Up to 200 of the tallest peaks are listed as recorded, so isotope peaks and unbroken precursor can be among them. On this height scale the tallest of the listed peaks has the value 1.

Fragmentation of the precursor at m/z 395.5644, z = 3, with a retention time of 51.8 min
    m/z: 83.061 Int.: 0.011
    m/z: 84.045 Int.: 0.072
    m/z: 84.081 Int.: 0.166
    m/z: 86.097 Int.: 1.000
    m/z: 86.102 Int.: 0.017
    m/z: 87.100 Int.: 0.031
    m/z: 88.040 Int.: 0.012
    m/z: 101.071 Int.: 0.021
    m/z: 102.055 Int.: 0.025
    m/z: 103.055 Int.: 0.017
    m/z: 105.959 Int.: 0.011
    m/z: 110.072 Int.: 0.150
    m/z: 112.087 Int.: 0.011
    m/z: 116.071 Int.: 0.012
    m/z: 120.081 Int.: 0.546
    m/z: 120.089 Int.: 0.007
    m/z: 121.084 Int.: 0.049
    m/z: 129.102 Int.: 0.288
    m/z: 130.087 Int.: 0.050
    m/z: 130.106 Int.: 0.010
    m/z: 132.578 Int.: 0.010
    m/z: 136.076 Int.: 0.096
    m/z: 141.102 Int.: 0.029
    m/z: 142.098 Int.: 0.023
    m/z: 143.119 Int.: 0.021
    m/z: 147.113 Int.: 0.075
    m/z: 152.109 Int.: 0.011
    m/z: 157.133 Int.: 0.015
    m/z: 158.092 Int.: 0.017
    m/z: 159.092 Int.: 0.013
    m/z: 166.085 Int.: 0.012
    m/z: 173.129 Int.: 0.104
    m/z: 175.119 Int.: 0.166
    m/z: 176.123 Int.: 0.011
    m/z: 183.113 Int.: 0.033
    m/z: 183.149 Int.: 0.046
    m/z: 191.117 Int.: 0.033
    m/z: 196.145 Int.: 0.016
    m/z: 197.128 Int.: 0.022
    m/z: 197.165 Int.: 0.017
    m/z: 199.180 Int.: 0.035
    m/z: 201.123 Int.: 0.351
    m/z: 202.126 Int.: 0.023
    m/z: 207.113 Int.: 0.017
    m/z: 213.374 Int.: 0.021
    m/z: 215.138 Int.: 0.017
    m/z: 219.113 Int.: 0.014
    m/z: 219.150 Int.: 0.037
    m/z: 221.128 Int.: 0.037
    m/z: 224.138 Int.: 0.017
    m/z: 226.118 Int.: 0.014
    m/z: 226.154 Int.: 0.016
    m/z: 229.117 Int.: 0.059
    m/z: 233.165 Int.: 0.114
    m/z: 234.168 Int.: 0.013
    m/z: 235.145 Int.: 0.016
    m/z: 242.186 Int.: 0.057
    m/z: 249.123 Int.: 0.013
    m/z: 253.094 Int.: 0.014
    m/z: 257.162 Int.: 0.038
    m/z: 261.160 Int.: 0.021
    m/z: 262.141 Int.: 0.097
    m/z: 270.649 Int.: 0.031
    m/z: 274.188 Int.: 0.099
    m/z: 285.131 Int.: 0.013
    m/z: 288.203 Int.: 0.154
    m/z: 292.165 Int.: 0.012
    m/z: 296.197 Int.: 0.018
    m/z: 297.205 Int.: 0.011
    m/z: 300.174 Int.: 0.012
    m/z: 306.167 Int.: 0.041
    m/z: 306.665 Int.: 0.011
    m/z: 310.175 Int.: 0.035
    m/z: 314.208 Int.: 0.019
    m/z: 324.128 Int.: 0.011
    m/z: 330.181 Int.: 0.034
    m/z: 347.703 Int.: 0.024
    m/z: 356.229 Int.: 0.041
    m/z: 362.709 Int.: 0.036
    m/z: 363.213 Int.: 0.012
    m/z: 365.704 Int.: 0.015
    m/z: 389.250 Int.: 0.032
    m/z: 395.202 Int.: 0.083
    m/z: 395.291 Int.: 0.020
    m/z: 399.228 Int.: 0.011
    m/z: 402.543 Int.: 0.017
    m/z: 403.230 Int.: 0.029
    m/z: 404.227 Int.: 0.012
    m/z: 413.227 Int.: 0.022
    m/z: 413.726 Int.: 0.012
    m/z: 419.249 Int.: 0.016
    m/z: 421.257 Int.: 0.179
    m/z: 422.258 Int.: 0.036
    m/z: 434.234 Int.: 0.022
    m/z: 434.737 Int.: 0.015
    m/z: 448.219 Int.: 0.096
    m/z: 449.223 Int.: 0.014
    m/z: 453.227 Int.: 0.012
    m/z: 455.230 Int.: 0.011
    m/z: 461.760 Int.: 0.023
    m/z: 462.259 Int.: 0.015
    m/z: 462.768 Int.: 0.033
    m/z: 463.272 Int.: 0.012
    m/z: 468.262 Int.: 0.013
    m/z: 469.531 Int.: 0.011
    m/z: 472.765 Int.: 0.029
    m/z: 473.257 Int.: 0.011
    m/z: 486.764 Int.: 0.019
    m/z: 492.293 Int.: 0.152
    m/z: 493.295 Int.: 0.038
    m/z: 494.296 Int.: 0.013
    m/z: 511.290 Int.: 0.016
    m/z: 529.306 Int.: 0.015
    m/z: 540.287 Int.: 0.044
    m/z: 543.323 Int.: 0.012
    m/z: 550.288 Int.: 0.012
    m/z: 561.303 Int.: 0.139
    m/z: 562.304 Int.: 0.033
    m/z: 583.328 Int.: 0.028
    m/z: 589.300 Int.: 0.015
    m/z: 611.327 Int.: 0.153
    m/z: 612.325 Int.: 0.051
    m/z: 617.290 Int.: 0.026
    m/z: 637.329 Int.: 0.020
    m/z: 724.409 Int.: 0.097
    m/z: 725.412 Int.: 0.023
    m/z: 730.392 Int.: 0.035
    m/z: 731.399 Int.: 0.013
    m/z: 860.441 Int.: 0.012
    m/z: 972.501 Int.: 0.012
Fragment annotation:
175.119,y1 +R
288.203,y2 +L
403.230,y3 +D
540.287,y4 +H
270.649,y4++
611.327,y5 +A
306.167,y5++
724.409,y6 +I
362.709,y6++
419.249,y7++ +L
462.768,y8++ +S
261.160,b2 +LF
158.092,y1-NH3
330.181,b3-H2O
233.165,a2
173.129,internal-SL-CO
183.113,internal-SL-H2O
201.123,internal-SL
229.117,internal-DL
253.094,internal-HD
296.197,internal-SLI-H2O
314.208,internal-SLI
324.128,internal-AHD
86.097,imm. L/I
88.040,imm. D
110.072,imm. H
112.087,imm. R-NH3
120.081,imm. F
87.100,imm. L/I 13C
121.084,imm. F 13C
176.123,y1 13C
202.126,internal-SL 13C
234.168,a2 13C
306.665,y5++ 13C
363.213,y6++ 13C
463.272,y8++ 13C
612.325,y5 13C
725.412,y6 13C
Sequence: LFSLIAHDLR (prob. 0.95) or LFSIIAHDLR (prob. 0.05)
I/L variants: identical fragment masses.
Molecular formula: C55H89N15O14
Backbone bonds with an ion: 8 of 9

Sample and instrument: The specimen is from Maribacter sp. MAR_2009_72. The sample: strain: MAR_2009_72 (DSM 29384); material: cells; medium: HaHa_100V with 0.3 g/L casamino acids; treatment: galactose; dose: 2 g/L; time: harvest at OD600 0.25. The enzyme used for digestion was trypsin. Acquisition details: instrument Q Exactive HF, fragmentation HCD.